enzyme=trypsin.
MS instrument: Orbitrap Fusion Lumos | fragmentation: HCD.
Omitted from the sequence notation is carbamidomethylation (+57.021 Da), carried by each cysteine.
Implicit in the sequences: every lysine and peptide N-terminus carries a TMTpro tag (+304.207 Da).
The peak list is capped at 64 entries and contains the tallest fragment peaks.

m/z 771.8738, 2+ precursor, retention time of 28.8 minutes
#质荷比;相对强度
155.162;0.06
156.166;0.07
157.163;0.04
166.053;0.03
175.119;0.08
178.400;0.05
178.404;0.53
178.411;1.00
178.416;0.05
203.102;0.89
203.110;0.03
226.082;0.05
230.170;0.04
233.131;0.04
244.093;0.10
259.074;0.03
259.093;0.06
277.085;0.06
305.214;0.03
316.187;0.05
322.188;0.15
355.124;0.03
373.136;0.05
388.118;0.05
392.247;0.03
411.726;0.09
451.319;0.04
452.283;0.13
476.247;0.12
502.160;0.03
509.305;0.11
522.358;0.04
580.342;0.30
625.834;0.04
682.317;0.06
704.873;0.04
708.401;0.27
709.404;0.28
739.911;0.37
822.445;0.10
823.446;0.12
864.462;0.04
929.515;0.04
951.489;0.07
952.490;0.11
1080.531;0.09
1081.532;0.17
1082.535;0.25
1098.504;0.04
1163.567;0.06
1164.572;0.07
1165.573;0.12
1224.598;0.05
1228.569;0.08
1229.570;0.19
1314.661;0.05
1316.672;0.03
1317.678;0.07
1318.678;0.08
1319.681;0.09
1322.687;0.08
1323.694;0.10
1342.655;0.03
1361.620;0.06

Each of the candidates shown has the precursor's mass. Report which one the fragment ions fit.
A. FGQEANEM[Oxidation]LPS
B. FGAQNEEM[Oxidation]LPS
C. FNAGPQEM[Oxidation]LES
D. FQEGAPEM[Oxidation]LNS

Answer: B

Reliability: very high, 99%
Labelled peaks: 203.102 = y2 | 316.187 = y3 | 452.283 = b1 | 509.305 = b2 | 580.342 = b3 | 708.401 = b4 | 822.445 = b5 | 951.489 = b6 | 1080.531 = b7 | 1163.567 = b8-CH4SO | 355.124 = internal NEE-H2O | 373.136 = internal NEE | 305.214 = tag ion | 1164.572 = b8-CH4SO 13C